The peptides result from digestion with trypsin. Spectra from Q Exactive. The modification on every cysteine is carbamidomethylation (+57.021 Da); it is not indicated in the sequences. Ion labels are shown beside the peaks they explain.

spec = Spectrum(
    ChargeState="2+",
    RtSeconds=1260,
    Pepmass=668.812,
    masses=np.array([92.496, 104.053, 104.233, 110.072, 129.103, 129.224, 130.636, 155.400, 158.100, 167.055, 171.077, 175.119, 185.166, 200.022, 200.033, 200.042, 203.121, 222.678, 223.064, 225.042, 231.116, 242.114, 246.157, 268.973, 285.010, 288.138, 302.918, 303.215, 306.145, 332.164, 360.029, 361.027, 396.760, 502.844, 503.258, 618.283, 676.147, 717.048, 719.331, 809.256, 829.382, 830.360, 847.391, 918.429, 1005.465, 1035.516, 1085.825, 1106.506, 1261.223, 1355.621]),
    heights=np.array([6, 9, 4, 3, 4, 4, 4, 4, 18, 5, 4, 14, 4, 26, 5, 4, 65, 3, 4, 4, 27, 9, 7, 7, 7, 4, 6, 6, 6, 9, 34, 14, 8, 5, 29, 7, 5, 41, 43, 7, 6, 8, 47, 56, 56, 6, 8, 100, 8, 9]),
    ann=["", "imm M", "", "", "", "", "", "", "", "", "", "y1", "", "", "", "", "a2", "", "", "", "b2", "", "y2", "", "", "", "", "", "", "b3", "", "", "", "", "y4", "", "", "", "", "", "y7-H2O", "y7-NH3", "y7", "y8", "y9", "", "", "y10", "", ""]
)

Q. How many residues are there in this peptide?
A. Residues: 12.

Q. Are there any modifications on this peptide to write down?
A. Modifications to report: none.

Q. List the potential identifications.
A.
1. MVTSAQTDQEAR	99%

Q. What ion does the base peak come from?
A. You are looking at y10 at m/z 1106.506, which corresponds to the last 10 residues (TSAQTDQEAR), charge 1+.

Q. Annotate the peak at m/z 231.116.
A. Identity of m/z 231.116: b2 - the first 2 residues (MV), charge 1+.

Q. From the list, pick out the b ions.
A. b2 and b3.

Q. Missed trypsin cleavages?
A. None present.